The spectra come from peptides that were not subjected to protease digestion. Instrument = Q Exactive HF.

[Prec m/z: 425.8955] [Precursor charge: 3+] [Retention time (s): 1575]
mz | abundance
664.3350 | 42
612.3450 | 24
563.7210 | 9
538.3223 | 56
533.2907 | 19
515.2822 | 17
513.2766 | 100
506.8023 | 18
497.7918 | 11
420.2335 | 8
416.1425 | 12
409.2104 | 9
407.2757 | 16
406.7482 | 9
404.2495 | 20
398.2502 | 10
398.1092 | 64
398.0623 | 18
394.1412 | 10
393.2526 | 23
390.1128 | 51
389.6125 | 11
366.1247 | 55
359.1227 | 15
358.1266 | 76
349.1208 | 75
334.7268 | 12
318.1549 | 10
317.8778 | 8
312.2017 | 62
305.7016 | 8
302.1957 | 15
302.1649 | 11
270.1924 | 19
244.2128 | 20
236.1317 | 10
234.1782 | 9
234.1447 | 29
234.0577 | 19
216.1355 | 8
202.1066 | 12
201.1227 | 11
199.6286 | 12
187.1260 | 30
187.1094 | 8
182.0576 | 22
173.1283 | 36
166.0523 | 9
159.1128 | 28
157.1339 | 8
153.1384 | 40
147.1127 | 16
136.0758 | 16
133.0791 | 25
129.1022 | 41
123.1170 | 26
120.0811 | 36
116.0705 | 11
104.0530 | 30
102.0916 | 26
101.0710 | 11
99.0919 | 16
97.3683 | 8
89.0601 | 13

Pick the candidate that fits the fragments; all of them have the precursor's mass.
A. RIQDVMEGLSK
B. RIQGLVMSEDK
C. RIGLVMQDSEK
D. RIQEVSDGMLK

Best fit: A
Matching b and y ions: 10 for A, 4 for B, 2 for C and 4 for D.

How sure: 99%
Peaks accounted for:
immonium Q: 101.0710
immonium M: 104.0530
y1-18: 129.1022
y1: 147.1127
b3^2: 199.6286
y2-18: 216.1355
y2: 234.1447
b2: 270.1924
b3: 398.2502
y4: 404.2495
b4: 513.2766
y5-18: 515.2822
y5: 533.2907
b5: 612.3450
y6: 664.3350